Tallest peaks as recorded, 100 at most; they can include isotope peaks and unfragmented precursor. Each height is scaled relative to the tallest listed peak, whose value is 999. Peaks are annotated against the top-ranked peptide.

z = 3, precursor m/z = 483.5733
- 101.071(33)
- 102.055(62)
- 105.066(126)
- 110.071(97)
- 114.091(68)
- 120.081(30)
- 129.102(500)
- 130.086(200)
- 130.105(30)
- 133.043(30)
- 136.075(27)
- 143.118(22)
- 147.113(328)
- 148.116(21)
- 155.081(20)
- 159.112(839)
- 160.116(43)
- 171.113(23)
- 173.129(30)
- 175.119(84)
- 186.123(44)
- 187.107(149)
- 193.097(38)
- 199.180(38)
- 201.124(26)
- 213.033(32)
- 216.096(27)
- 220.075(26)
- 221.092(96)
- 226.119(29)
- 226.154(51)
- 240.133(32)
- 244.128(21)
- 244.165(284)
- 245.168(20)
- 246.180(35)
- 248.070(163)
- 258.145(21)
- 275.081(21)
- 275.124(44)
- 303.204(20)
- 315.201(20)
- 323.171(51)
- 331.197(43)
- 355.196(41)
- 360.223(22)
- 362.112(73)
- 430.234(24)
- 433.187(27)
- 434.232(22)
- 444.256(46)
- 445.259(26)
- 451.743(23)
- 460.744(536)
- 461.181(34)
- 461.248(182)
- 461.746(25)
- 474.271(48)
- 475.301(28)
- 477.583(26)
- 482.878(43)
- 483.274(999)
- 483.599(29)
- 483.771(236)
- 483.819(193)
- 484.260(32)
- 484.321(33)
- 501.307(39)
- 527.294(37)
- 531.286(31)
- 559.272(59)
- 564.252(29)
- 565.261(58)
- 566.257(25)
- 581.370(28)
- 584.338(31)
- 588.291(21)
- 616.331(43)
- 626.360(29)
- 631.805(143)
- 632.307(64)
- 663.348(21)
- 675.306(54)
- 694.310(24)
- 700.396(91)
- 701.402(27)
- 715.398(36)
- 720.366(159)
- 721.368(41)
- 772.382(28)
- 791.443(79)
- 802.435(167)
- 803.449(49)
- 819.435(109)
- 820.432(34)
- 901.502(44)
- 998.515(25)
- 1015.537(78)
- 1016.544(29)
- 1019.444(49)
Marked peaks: {"147.113": "y1", "244.165": "y2", "501.307": "y4", "616.331": "y5", "715.398": "y6", "802.435": "y7", "901.502": "y8", "1015.537": "y9", "588.291": "y10++", "631.805": "y11++", "187.107": "b2", "129.102": "y1-H2O", "130.086": "y1-NH3", "226.154": "y2-H2O", "355.196": "y3-H2O", "998.515": "y9-NH3", "159.112": "a2", "362.112": "SC[Carbamidomethyl]N internal", "430.234": "SVDK internal", "461.181": "VSC[Carbamidomethyl]N internal", "102.055": "immonium E", "133.043": "immonium C(cam)", "130.105": "y1-H2O iso1", "148.116": "y1 iso1", "160.116": "a2 iso1", "245.168": "y2 iso1", "632.307": "y11++ iso1", "803.449": "y7 iso1", "1016.544": "y9 iso1"}
Likeliest peptide: SVSC[Carbamidomethyl]NVSVDKEPK
Match probability: 0.99
Alternatives: none found
PTMs: carbamidomethylation on C4 | Intensity explained: 41% | Source protein: Protein Mis18-alpha (Mis18a, Q9CZJ6) | Location: 83-95 | Protein's organism: Mus musculus | Precursor neutral mass: 1447.698 Da | Residues the ladder does not order: S1-V2, K10-E11

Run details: The sample originates from Mus musculus. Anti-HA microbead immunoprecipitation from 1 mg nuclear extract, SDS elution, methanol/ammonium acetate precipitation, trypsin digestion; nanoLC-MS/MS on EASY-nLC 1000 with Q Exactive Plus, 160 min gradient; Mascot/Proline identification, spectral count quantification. Experimental condition: strain: E14TG2a embryonic stem cells; material: nuclear extract; genotype: 3xHA-E2F6 expressing; treatment: anti-HA immunoprecipitation. The instrument in this experiment was Q Exactive Plus.